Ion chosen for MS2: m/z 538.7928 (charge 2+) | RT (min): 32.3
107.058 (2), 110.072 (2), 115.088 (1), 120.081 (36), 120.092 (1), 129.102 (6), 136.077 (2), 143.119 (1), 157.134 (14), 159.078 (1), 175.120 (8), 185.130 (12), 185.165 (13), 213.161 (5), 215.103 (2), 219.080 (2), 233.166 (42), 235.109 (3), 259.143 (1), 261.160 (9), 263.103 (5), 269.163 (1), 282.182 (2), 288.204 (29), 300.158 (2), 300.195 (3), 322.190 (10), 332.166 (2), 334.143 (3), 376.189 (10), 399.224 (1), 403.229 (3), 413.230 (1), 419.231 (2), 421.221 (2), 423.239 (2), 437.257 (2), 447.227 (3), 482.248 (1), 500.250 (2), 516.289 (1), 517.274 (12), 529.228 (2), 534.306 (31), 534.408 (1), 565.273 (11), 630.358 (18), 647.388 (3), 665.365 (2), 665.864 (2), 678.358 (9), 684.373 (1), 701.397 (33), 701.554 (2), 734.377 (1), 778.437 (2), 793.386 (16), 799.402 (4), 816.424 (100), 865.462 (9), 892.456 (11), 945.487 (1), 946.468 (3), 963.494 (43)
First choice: IFDALNDLR - confident
Formula: C48H77N13O15 | Share of listed intensity explained: 70% | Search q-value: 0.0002 | Residues whose order the peaks leave open: none
Identified fragments: 120.081 immonium F, 157.134 internal AL-CO, 175.120 y1, 185.130 internal AL, 233.166 a2, 235.109 internal FD-CO, 259.143 y4++, 261.160 b2, 263.103 internal FD, 288.204 y2, 300.158 internal DAL, 334.143 internal FDA, 376.189 b3, 403.229 y3, 419.231 a4, 447.227 b4, 482.248 y8++, 500.250 y4-NH3, 517.274 y4, 630.358 y5, 684.373 y6-NH3, 701.397 y6, 799.402 y7-NH3, 816.424 y7, 945.487 y8-H2O, 946.468 y8-NH3, 963.494 y8

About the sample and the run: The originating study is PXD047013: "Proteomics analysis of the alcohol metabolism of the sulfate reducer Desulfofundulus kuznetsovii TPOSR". The specimen is from Desulfofundulus sp. TPOSR. Experimental condition: strain: TPOSR (DSM 110707); genome: GCF_011393055.1; material: cells; treatment: lactate (20 mM) as electron donor; time: mid-exponential phase. The sample was digested using trypsin. Instrument: Orbitrap Exploris 480; fragmentation: HCD.